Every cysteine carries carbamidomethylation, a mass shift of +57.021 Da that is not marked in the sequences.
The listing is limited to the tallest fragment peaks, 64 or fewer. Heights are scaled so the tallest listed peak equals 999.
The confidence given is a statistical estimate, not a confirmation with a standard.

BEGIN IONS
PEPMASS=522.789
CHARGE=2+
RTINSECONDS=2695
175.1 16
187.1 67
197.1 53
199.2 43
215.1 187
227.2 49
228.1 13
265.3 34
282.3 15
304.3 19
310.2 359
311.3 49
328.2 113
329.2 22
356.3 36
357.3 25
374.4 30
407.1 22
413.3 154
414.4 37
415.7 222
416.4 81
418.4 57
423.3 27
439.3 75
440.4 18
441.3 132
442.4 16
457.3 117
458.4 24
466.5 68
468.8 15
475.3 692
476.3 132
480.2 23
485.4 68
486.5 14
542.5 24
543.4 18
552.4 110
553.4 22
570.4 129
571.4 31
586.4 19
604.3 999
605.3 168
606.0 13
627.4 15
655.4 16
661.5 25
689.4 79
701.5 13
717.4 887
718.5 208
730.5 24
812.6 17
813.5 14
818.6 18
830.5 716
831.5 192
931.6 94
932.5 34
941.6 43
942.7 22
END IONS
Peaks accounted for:
187.1 a2
197.1 b2-18
215.1 b2
310.2 b3-18
328.2 b3
413.3 a4
415.7 y7(2+)
418.4 y3
423.3 b4-18
441.3 b4
442.4 b4 13C
457.3 y4-18 or y8-18(2+)
475.3 y4
476.3 y4 13C
542.5 a5
552.4 b5-18
570.4 b5
571.4 b5 13C
604.3 y5
605.3 y5 13C
627.4 b6
717.4 y6
718.5 y6 13C
830.5 y7
831.5 y7 13C
931.6 y8
932.5 y8 13C
Match: ITIIEGNER
Estimated confidence: near certain, 99%
Other contenders: -
Modifications: none
Formula: C44H77N13O16
Monoisotopic mass: 1043.5611 Da
Share of listed intensity explained: 84%
Cleavages seen: 6 of 8
Precursor neutral mass: 1043.563 Da
Order not fixed by the main ion series: N7-R9

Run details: Species listed for the study: Mesomycoplasma hyopneumoniae 232 and Mycoplasma feriruminatoris. Conditions of this sample: strain: 232; material: cells; medium: Hayflick medium without glucose with 0.5% sodium pyruvate; time: 48 h growth. The proteins underwent trypsin digestion. Fragmentation was carried out by CID, with LTQ Orbitrap Velos as the instrument. Fragment tolerance: 0.5 m/z.